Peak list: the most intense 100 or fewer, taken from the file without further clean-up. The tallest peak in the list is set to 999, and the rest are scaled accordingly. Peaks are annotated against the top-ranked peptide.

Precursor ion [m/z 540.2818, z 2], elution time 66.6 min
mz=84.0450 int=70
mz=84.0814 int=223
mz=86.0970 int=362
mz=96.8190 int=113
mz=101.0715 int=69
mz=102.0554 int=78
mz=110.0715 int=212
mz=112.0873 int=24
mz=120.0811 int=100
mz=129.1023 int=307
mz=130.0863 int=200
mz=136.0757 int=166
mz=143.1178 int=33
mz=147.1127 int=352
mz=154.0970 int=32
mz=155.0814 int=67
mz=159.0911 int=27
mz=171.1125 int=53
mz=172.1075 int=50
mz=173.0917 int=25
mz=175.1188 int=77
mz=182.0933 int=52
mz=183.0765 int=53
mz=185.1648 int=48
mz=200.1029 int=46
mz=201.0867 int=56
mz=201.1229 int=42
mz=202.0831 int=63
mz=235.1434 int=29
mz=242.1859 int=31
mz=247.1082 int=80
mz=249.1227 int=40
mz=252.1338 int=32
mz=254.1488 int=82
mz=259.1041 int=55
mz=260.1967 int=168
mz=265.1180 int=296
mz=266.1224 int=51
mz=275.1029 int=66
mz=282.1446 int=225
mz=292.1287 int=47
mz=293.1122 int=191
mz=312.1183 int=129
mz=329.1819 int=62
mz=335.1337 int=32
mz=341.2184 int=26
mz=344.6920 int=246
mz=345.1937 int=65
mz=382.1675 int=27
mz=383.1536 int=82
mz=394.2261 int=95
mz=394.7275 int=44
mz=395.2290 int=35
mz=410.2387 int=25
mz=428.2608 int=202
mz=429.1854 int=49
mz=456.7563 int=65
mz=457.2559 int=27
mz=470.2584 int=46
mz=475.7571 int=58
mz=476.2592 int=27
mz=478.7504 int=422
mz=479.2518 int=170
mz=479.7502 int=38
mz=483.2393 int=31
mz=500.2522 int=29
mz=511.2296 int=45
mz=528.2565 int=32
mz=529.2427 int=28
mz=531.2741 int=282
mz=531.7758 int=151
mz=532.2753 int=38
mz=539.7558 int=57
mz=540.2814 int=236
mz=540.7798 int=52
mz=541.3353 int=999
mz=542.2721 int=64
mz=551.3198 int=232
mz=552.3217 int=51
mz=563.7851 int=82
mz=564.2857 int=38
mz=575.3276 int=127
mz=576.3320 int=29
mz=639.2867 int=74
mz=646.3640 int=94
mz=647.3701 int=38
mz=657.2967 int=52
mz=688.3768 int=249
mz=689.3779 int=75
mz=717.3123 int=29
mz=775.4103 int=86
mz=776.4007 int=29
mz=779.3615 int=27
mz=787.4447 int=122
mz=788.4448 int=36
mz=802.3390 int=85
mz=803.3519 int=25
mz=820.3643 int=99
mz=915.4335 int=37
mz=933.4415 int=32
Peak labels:
147.1127 y1+
260.1967 y2+
551.3198 y5+
688.3768 y6+
344.6920 y6++
787.4447 y7+
394.2261 y7++
475.7571 y8++
293.1122 b2+
529.2427 b4+
657.2967 b6+
820.3643 b7+
933.4415 b8+
129.1023 y1-H2O+
130.0863 y1-NH3+
242.1859 y2-H2O+
275.1029 b2-H2O+
511.2296 b4-H2O+
639.2867 b6-H2O+
915.4335 b8-H2O+
102.0554 a1+
265.1180 a2+
531.2741 parent-H2O++
540.2814 parent++
266.1224 internal-HGA
292.1287 internal-GAY
429.1854 internal-HGAY
84.0450 E-H2O immonium
84.0814 K-NH3 immonium
86.0970 L/I immonium
110.0715 H immonium
136.0757 Y immonium
345.1937 y6++ isotope
394.7275 y7++ isotope
395.2290 y7++ 2nd isotope
476.2592 y8++ isotope
531.7758 parent-H2O++ isotope
532.2753 parent-H2O++ 2nd isotope
540.7798 parent++ isotope
552.3217 y5+ isotope
689.3779 y6+ isotope
788.4448 y7+ isotope
Possible sequences:
1. EYVHGAYLK (confidence 0.99)
Mods: none
Molecular formula: C51H74N12O14
Calculated monoisotopic mass: 1078.5447 Da
Mass error: +4.0 ppm
Share of listed intensity explained: 52%
Bond coverage: 7 of 8
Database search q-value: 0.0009
Specificity: one end was not made by the enzyme
Order not fixed by the main ion series: G5-A6

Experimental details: Experimental condition: organism: Synechococcus; treatment: cyanophage infection. Protein digestion was performed with trypsin. Acquisition details: instrument Q Exactive, fragmentation HCD.